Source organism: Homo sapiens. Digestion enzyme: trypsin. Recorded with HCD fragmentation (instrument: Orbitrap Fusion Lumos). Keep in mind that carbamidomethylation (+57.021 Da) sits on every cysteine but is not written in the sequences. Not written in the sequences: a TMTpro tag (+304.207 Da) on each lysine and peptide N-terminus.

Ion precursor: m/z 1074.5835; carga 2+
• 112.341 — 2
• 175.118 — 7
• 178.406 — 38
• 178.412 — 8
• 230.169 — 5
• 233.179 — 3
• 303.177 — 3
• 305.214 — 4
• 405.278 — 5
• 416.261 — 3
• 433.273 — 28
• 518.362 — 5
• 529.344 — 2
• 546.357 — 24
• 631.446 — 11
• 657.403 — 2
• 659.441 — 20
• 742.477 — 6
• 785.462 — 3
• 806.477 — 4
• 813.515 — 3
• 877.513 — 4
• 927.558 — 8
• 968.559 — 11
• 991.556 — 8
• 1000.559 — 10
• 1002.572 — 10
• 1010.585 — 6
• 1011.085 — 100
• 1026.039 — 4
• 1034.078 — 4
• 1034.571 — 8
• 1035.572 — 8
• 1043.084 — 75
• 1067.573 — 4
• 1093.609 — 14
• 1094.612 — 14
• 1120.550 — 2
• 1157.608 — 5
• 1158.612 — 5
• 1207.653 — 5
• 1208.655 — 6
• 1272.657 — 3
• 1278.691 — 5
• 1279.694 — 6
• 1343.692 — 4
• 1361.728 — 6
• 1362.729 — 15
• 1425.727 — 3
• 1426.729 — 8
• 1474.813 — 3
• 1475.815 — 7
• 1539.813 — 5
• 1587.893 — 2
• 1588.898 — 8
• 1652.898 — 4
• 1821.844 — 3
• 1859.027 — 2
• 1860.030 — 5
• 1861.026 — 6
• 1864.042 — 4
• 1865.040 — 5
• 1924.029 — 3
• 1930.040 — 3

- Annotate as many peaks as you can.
  y1 +R 175.118 | y2 +Q 303.177 | y3 +I 416.261 | y4 +L 529.344 | y5 +Q 657.403 | y6 +Q 785.462 | y9 +PQM[Oxidation] 1157.608 | b1 +Q 433.273 | b2 +L 546.357 | b3 +I 659.441 | b4 +M[Oxidation] 806.477 | b5 +A 877.513 | b6 +N 991.556 | y9-CH4SO 1093.609 | y10-CH4SO 1207.653 | y11-CH4SO 1278.691 | y12-CH4SO 1425.727 | b4-CH4SO 742.477 | b5-CH4SO 813.515 | b6-CH4SO 927.558 | a1 405.278 | a2 518.362 | a3 631.446 | cleaved tag 305.214 | y9-CH4SO iso1 1094.612 | y9 iso1 1158.612 | y10-CH4SO iso1 1208.655 | y11-CH4SO iso1 1279.694

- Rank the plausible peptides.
  * QLIM[Oxidation]ANPQM[Oxidation]QQLIQR | firm